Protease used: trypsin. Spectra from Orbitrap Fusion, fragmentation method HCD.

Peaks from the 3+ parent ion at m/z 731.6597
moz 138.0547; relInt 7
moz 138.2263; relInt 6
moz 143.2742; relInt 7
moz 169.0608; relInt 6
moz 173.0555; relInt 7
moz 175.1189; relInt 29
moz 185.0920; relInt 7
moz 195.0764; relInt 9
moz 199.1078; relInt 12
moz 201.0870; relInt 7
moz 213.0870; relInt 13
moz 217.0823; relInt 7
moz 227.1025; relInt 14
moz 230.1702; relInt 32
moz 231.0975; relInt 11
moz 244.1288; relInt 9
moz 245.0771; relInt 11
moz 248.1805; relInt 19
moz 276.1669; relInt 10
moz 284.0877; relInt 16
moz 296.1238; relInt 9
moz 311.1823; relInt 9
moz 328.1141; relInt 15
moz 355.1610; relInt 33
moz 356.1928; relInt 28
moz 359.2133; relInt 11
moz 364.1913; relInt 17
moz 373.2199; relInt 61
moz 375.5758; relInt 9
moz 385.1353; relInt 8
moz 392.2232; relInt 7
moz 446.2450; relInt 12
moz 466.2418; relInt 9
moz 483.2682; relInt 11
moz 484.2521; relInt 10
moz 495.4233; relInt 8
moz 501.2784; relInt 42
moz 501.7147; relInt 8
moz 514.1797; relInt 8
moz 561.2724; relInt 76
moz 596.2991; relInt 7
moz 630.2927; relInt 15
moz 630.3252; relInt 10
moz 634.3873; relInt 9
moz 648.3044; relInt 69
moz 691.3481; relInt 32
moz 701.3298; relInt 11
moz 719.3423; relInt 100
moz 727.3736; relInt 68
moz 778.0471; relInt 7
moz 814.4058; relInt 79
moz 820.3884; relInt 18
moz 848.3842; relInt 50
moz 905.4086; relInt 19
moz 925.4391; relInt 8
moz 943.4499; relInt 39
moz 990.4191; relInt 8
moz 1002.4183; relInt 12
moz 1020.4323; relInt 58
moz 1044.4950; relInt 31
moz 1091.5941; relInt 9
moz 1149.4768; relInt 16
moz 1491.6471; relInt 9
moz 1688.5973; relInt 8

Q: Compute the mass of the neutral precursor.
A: 2191.957 Da, i.e. (m/z − 1.00728) × 3.

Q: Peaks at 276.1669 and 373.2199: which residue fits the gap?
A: gap=97.0530; residue=proline (P); residue mass=97.0528

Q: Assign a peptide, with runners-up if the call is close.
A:
1. [+229.1629]-ESDSAEGDETESPEQPTR, secure

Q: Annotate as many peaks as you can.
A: 173.0555 (int GD) | 175.1189 (y1) | 185.0920 (int SP) | 199.1078 (int PT) | 201.0870 (int AE) | 213.0870 (int ET-H2O) | 217.0823 (int ES) | 227.1025 (int PE) | 230.1702 (cleaved tag) | 231.0975 (int ET) | 245.0771 (int DE) | 276.1669 (y2) | 355.1610 (int PEQ) | 356.1928 (y3-NH3) | 359.2133 (b1) | 364.1913 (y6²⁺) | 373.2199 (y3) | 446.2450 (b2) | 483.2682 (y4-H2O) | 484.2521 (y4-NH3) | 501.2784 (y4) | 561.2724 (b3) | 630.2927 (b4-H2O) | 630.3252 (y5) | 648.3044 (b4) | 691.3481 (a5) | 701.3298 (b5-H2O) | 719.3423 (b5) | 727.3736 (y6) | 814.4058 (y7) | 820.3884 (a6) | 848.3842 (b6) | 905.4086 (b7) | 925.4391 (y8-H2O) | 943.4499 (y8) | 1002.4183 (b8-H2O) | 1020.4323 (b8) | 1044.4950 (y9) | 1149.4768 (b9)

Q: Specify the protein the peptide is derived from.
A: DENN domain containing 1A (Dennd1a, A0ABK0LPF5), residues 630 to 647.

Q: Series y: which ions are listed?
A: y1, y2, y3, y4, y5, y6, y7, y8 and y9.

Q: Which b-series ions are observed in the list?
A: b1, b2, b3, b4, b5, b6, b7, b8 and b9.